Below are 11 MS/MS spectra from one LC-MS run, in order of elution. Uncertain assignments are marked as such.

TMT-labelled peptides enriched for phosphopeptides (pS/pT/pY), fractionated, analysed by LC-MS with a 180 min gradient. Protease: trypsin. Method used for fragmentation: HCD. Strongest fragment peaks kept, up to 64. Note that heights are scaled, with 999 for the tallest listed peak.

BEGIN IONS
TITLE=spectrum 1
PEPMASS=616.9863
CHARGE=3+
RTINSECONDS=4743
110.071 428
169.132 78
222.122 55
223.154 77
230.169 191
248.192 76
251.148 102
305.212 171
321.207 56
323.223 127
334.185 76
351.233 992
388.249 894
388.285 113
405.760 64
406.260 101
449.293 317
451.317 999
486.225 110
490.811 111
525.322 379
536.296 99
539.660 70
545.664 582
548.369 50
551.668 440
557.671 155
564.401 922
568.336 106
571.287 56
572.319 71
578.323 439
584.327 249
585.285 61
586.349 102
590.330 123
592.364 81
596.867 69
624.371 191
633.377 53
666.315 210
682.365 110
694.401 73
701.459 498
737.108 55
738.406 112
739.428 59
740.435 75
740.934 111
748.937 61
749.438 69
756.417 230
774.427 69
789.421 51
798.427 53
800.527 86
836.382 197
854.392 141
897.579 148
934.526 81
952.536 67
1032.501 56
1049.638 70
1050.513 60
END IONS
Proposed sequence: (tmtpro)-T(ph)PTST(ph)PVHLK(tmtpro) (highly likely, 90%); (tmtpro)-T(ph)PTS(ph)TPVHLK(tmtpro) (less likely, 5%)
Molecular formula: C64[13C]14H133N15[15N]4O27P2 | Mass error: -4.0 ppm | Explained intensity: 49% | Bonds covered: 6 of 9
Peaks accounted for (first sequence): 451.317 y1 +K(tmtpro) | 564.401 y2 +L | 701.459 y3 +H | 351.233 y3++ | 800.527 y4 +V | 897.579 y5 +P | 449.293 y5++ | 682.365 y9++ | 486.225 b1 +(tmtpro)-T(ph) | 490.811 y6-H3PO4++ | 633.377 y9-H3PO4++ | 586.349 b3-H3PO4 | 666.315 b3-H2O | 854.392 b5-H3PO4 | 1050.513 b7-H3PO4 | 584.327 precursor-H3PO4+++ | 223.154 internal-HL-CO | 251.148 internal-HL | 334.185 internal-PVH | 110.071 H immonium | 305.212 whole tag

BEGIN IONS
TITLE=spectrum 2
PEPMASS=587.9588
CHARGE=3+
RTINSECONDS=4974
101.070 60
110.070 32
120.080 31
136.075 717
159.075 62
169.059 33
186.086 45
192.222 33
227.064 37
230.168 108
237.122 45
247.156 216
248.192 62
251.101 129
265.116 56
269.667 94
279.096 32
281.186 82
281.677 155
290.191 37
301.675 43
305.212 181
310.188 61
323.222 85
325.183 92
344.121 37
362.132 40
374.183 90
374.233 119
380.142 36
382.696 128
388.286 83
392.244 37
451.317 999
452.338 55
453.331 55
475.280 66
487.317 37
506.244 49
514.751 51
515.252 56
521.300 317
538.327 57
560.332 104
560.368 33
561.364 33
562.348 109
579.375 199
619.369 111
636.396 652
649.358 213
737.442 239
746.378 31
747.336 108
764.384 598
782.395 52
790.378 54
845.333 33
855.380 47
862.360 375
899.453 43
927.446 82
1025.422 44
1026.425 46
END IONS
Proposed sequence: (tmtpro)-S(ph)FQDYTGQK(tmtpro) (highly likely, 85%)
Molecular formula: C63[13C]14H119N14[15N]4O26P | Mass error: -4.9 ppm | Explained intensity: 73% | Bonds covered: 6 of 8 | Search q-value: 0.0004
Peaks accounted for: 451.317 y1 +K(tmtpro) | 579.375 y2 +Q | 290.191 y2++ | 636.396 y3 +G | 737.442 y4 +T | 747.336 b3 +(tmtpro)-S(ph)FQ | 862.360 b4 +D | 1025.422 b5 +Y | 561.364 y2-H2O | 562.348 y2-NH3 | 281.677 y2-NH3++ | 619.369 y3-NH3 | 310.188 y3-NH3++ | 521.300 b2-H3PO4 | 649.358 b3-H3PO4 | 764.384 b4-H3PO4 | 845.333 b4-NH3 | 927.446 b5-H3PO4 | 159.075 internal-TG | 186.086 internal-GQ | 237.122 internal-YT-CO | 251.101 internal-DY-CO | 265.116 internal-YT | 279.096 internal-DY | 362.132 internal-DYT-H2O | 380.142 internal-DYT | 101.070 Q immonium | 120.080 F immonium | 136.075 Y immonium | 305.212 whole tag | 1026.425 b5 13C

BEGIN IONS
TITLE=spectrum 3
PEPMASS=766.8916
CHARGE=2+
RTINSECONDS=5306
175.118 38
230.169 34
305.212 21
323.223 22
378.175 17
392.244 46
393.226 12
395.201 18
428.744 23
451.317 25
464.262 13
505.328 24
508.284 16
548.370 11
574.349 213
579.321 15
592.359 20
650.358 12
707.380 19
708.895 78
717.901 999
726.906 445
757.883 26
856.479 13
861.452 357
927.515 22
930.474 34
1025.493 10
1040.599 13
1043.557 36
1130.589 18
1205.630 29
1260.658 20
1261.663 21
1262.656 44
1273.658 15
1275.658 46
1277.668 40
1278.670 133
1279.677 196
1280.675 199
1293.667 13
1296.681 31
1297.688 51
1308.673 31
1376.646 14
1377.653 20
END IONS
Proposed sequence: (tmtpro)-SLS(ph)PGGAALGYR (almost certain, 99%)
Molecular formula: C58[13C]7H107N16[15N]2O22P | Mass error: -2.2 ppm | Explained intensity: 55% | Bonds covered: 9 of 11 | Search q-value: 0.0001
Peaks accounted for: 175.118 y1 +R | 395.201 y3 +GY | 508.284 y4 +L | 579.321 y5 +A | 650.358 y6 +A | 707.380 y7 +G | 861.452 y9 +PG | 392.244 b1 +(tmtpro)-S | 505.328 b2 +L | 1025.493 b8 | 378.175 y3-NH3 | 930.474 y10-H3PO4 | 1043.557 y11-H3PO4 | 574.349 b3-H3PO4 | 856.479 b7-H3PO4 | 927.515 b8-H3PO4 | 1040.599 b9-H3PO4 | 717.901 precursor-H3PO4++ | 757.883 precursor-H2O++ | 305.212 whole tag

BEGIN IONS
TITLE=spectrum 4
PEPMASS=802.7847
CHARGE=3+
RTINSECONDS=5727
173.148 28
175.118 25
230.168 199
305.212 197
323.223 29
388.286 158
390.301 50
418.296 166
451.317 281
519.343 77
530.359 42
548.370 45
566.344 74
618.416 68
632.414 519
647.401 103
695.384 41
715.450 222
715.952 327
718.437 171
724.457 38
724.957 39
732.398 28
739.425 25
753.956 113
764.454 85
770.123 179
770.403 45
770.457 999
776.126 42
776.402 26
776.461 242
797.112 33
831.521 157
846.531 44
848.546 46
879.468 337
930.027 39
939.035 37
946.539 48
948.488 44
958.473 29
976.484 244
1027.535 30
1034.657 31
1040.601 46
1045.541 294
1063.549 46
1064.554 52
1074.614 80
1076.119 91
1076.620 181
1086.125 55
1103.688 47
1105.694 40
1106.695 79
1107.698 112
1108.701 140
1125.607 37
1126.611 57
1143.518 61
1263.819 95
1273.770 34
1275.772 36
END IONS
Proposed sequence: (tmtpro)-LTQALK(tmtpro)PS(ph)PSEDK(tmtpro) (almost certain, 99%)
Molecular formula: C85[13C]21H180N19[15N]6O34P | Mass error: -2.7 ppm | Explained intensity: 47% | Bonds covered: 10 of 12 | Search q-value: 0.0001
Peaks accounted for: 451.317 y1 +K(tmtpro) | 566.344 y2 +D | 695.384 y3 +E | 879.468 y5 +PS | 1143.518 y7 +PS(ph) | 418.296 b1 +(tmtpro)-L | 519.343 b2 +T | 647.401 b3 +Q | 718.437 b4 +A | 831.521 b5 +L | 1263.819 b6 +K(tmtpro) | 632.414 b6++ | 948.488 y6-H3PO4 | 1045.541 y7-H3PO4 | 739.425 y8-H3PO4++ | 715.450 b8-H3PO4++ | 390.301 a1 | 770.123 precursor-H3PO4+++ | 797.112 precursor-NH3+++ | 530.359 internal-K(tmtpro)P | 305.212 whole tag | 715.952 b8-H3PO4++ 13C

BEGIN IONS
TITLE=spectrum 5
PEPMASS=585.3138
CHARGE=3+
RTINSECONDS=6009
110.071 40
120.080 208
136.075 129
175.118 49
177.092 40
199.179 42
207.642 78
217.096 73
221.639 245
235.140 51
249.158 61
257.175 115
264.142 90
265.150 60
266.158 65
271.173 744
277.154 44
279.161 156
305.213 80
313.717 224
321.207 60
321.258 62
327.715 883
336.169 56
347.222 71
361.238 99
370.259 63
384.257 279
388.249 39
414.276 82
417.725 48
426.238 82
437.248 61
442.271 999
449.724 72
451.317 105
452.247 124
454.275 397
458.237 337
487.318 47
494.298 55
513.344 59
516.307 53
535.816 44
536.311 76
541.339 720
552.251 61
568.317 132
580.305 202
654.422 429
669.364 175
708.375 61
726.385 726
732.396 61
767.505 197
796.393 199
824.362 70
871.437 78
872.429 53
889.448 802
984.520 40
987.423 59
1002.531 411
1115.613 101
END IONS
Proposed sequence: (tmtpro)-HVLLYGTNPLS(ph)R (almost certain, 98%)
Molecular formula: C70[13C]7H126N19[15N]2O23P | Mass error: -3.0 ppm | Explained intensity: 71% | Bonds covered: 8 of 11 | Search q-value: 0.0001
Peaks accounted for: 175.118 y1 +R | 552.251 y4 +PLS(ph) | 824.362 y7 +GTN | 987.423 y8 +Y | 442.271 b1 +(tmtpro)-H | 221.639 b1++ | 541.339 b2 +V | 271.173 b2++ | 654.422 b3 +L | 327.715 b3++ | 767.505 b4 +L | 384.257 b4++ | 494.298 b6++ +YG | 454.275 y4-H3PO4 | 568.317 y5-H3PO4 | 669.364 y6-H3PO4 | 726.385 y7-H3PO4 | 889.448 y8-H3PO4 | 1002.531 y9-H3PO4 | 1115.613 y10-H3PO4 | 535.816 b7-H2O++ | 414.276 a1 | 513.344 a2 | 249.158 internal-LY-CO | 277.154 internal-LY | 110.071 H immonium | 136.075 Y immonium | 305.213 whole tag

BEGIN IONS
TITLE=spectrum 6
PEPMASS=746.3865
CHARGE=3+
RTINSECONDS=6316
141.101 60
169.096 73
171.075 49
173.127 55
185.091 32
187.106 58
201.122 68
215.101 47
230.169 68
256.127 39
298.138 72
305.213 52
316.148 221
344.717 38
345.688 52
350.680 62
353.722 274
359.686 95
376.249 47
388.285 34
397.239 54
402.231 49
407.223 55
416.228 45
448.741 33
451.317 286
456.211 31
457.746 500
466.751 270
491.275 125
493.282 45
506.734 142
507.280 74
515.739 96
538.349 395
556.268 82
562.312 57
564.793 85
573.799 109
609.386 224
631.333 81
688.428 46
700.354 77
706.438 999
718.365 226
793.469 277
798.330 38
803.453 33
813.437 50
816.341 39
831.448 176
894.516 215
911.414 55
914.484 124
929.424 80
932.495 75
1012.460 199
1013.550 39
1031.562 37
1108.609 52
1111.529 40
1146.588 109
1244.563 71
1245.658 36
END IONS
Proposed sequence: (tmtpro)-ADAS(ph)SLTVDVTSPASK(tmtpro) (highly likely, 95%); (tmtpro)-ADASS(ph)LTVDVTSPASK(tmtpro) (less likely, 5%)
Molecular formula: C80[13C]14H160N19[15N]4O36P | Mass error: -4.8 ppm | Explained intensity: 69% | Bonds covered: 13 of 15 | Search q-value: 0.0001
Peaks accounted for (first sequence): 451.317 y1 +K(tmtpro) | 538.349 y2 +S | 609.386 y3 +A | 706.438 y4 +P | 353.722 y4++ | 793.469 y5 +S | 397.239 y5++ | 894.516 y6 +T | 1108.609 y8 +DV | 376.249 b1 +(tmtpro)-A | 491.275 b2 +D | 562.312 b3 +A | 816.341 b5 +S(ph)S | 929.424 b6 +L | 1244.563 b9 +TVD | 688.428 y4-H2O | 344.717 y4-H2O++ | 631.333 b4-H3PO4 | 718.365 b5-H3PO4 | 798.330 b5-H2O | 831.448 b6-H3PO4 | 911.414 b6-H2O | 932.495 b7-H3PO4 | 1012.460 b7-H2O | 1031.562 b8-H3PO4 | 1111.529 b8-H2O | 1146.588 b9-H3PO4 | 1245.658 b10-H3PO4 | 141.101 internal-PA-CO | 169.096 internal-PA | 173.127 internal-SL-CO | 185.091 internal-SP | 187.106 internal-VD-CO | 201.122 internal-SL | 215.101 internal-VD | 256.127 internal-SPA | 298.138 internal-TVD-H2O | 316.148 internal-TVD | 305.213 whole tag

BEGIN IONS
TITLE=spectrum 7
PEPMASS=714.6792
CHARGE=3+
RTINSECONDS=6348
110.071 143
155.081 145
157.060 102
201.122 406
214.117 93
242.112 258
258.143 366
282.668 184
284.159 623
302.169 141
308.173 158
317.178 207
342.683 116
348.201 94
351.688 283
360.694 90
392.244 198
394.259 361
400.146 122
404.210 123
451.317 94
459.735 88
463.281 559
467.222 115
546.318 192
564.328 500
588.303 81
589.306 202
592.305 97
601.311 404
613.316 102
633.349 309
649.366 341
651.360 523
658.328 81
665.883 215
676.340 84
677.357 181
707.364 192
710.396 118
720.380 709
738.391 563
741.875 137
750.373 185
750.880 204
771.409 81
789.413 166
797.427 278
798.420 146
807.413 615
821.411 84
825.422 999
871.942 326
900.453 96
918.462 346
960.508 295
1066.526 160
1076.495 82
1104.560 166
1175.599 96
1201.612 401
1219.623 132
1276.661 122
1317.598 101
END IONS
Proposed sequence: (tmtpro)-SATSSSPGSPLHSLETS(ph)L (about even, 55%); (tmtpro)-SATSSSPGSPIHSLETS(ph)L (less likely, 30%); (tmtpro)-SATSSSPGSPIHS(ph)LETSL (less likely, 10%)
Peaks accounted for (first sequence): 400.146 y3 +TS(ph)L | 1076.495 y9 | 1317.598 y12 +PGS | 392.244 b1 +(tmtpro)-S | 463.281 b2 +A | 564.328 b3 +T | 651.360 b4 +S | 738.391 b5 +S | 825.422 b6 +S | 1066.526 b9 +PGS | 1276.661 b11 +PL | 707.364 b12++ +H | 750.880 b13++ +S | 871.942 b15++ +LE | 201.122 y2-H3PO4 | 302.169 y3-H3PO4 | 1219.623 y12-H3PO4 | 546.318 b3-H2O | 633.349 b4-H2O | 720.380 b5-H2O | 741.875 b13-H2O++ | 798.420 b14-H2O++ | 710.396 a5 | 797.427 a6 | 155.081 internal-PG | 242.112 internal-SPG | 348.201 internal-PLH | 467.222 internal-HSLE | 589.306 internal-PGSPLH | 677.357 internal-PLHSLE | 110.071 H immonium

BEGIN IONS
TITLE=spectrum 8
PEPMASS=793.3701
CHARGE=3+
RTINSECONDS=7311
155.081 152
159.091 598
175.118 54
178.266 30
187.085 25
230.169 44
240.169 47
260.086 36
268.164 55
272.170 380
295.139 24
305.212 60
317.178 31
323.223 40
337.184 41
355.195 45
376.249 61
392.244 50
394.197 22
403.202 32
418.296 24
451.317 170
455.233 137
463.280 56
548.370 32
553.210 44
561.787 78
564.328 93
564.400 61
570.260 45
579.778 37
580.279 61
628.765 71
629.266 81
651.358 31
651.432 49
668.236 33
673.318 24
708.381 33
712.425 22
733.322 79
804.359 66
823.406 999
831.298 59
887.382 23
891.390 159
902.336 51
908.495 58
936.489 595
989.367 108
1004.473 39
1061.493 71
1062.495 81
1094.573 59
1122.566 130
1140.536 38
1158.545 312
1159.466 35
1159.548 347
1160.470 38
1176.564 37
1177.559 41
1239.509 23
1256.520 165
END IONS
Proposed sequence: (tmtpro)-SATSGDIWPGLSAYDNS(ph)PR (almost certain, 98%)
Molecular formula: C94[13C]7H154N25[15N]2O37P | Mass error: -1.2 ppm | Explained intensity: 84% | Bonds covered: 16 of 18 | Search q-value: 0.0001
Peaks accounted for: 175.118 y1 +R | 272.170 y2 +P | 553.210 y4 +NS(ph) | 668.236 y5 +D | 831.298 y6 +Y | 902.336 y7 +A | 989.367 y8 +S | 1159.466 y10 +GL | 1256.520 y11 +P | 628.765 y11++ | 392.244 b1 +(tmtpro)-S | 463.280 b2 +A | 564.328 b3 +T | 651.358 b4 +S | 708.381 b5 +G | 823.406 b6 +D | 936.489 b7 +I | 1122.566 b8 +W | 455.233 y4-H3PO4 | 570.260 y5-H3PO4 | 733.322 y6-H3PO4 | 804.359 y7-H3PO4 | 891.390 y8-H3PO4 | 1004.473 y9-H3PO4 | 1061.493 y10-H3PO4 | 1158.545 y11-H3PO4 | 579.778 y11-H3PO4++ | 908.495 a7 | 1094.573 a8 | 155.081 internal-PG | 260.086 internal-SGD | 268.164 internal-PGL | 355.195 internal-PGLS | 159.091 W immonium | 305.212 whole tag | 629.266 y11++ 13C | 1062.495 y10-H3PO4 13C | 1159.548 y11-H3PO4 13C | 1160.470 y10 13C

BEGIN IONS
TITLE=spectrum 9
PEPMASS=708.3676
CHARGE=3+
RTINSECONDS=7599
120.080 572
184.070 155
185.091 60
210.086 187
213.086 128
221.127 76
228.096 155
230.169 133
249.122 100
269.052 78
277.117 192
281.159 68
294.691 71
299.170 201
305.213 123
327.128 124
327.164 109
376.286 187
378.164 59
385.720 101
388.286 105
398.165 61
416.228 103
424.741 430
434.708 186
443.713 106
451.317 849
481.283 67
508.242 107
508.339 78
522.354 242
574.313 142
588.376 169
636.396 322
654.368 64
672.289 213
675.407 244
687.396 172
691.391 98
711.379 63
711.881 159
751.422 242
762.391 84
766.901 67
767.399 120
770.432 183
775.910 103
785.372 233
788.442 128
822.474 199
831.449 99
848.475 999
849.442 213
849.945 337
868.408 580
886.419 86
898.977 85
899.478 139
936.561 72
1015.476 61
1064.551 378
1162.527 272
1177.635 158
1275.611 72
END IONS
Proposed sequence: (tmtpro)-S(ph)AELTFELPDNAK(tmtpro) (highly likely, 95%)
Molecular formula: C79[13C]14H150N17[15N]4O32P | Mass error: -1.6 ppm | Explained intensity: 62% | Bonds covered: 9 of 12 | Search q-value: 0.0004
Peaks accounted for: 451.317 y1 +K(tmtpro) | 522.354 y2 +A | 636.396 y3 +N | 751.422 y4 +D | 848.475 y5 +P | 424.741 y5++ | 481.283 y6++ +L | 672.289 b3 +(tmtpro)-S(ph)AE | 785.372 b4 +L | 886.419 b5 +T | 1162.527 b7 +FE | 1275.611 b8 +L | 831.449 y5-NH3 | 416.228 y5-NH3++ | 574.313 b3-H3PO4 | 687.396 b4-H3PO4 | 788.442 b5-H3PO4 | 868.408 b5-H2O | 1015.476 b6-H2O | 1064.551 b7-H3PO4 | 1177.635 b8-H3PO4 | 185.091 internal-PD-CO | 213.086 internal-PD | 221.127 internal-TF-CO | 249.122 internal-TF | 277.117 internal-FE | 327.128 internal-PDN | 378.164 internal-TFE | 398.165 internal-PDNA | 120.080 F immonium | 305.213 whole tag

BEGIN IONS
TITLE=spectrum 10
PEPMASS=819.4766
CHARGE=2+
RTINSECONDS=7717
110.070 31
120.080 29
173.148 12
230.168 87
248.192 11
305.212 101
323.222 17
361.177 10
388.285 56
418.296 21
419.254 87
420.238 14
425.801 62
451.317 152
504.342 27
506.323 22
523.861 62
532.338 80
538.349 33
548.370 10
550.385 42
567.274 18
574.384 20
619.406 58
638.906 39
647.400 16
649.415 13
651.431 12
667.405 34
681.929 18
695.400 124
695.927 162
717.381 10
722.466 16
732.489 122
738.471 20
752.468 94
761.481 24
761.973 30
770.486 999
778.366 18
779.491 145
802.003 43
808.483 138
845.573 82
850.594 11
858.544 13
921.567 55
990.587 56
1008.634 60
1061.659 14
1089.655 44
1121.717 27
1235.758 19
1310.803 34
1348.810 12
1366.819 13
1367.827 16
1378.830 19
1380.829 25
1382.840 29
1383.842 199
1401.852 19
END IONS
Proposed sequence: (tmtpro)-NLYIIS(ph)VK(tmtpro) (almost certain, 99%)
Molecular formula: C61[13C]14H127N12[15N]4O21P | Mass error: -3.9 ppm | Explained intensity: 59% | Bonds covered: 7 of 7 | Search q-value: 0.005
Peaks accounted for: 451.317 y1 +K(tmtpro) | 550.385 y2 +V | 717.381 y3 +S(ph) | 419.254 b1 +(tmtpro)-N | 532.338 b2 +L | 695.400 b3 +Y | 808.483 b4 +I | 921.567 b5 +I | 619.406 y3-H3PO4 | 732.489 y4-H3PO4 | 845.573 y5-H3PO4 | 1008.634 y6-H3PO4 | 1121.717 y7-H3PO4 | 990.587 b6-H3PO4 | 1089.655 b7-H3PO4 | 504.342 a2 | 667.405 a3 | 770.486 precursor-H3PO4++ | 305.212 whole tag

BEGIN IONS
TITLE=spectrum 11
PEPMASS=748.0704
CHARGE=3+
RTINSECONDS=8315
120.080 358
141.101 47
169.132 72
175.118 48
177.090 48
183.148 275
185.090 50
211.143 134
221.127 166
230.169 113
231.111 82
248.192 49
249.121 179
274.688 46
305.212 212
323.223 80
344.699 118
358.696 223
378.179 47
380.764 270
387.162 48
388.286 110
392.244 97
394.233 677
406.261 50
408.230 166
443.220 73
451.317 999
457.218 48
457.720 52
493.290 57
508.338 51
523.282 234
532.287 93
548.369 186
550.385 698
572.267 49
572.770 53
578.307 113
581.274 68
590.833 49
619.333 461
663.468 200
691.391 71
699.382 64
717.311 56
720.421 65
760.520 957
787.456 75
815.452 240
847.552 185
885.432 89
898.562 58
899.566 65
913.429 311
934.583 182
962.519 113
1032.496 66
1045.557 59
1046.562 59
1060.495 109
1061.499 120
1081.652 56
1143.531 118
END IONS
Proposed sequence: (tmtpro)-STGS(ph)PVFTFSSPIVK(tmtpro) (almost certain, 99%)
Molecular formula: C88[13C]14H163N18[15N]4O31P | Mass error: -2.2 ppm | Explained intensity: 66% | Bonds covered: 12 of 14 | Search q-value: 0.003
Peaks accounted for: 451.317 y1 +K(tmtpro) | 550.385 y2 +V | 663.468 y3 +I | 760.520 y4 +P | 380.764 y4++ | 847.552 y5 +S | 934.583 y6 +S | 1081.652 y7 +F | 392.244 b1 +(tmtpro)-S | 493.290 b2 +T | 717.311 b4 +GS(ph) | 913.429 b6 +PV | 1060.495 b7 +F | 619.333 b4-H3PO4 | 815.452 b6-H3PO4 | 962.519 b7-H3PO4 | 1143.531 b8-H2O | 885.432 a6 | 1032.496 a7 | 183.148 internal-PI-CO | 185.090 internal-SP | 211.143 internal-PI | 221.127 internal-FT-CO | 231.111 internal-FT-H2O | 249.121 internal-FT | 120.080 F immonium | 305.212 whole tag | 1061.499 b7 13C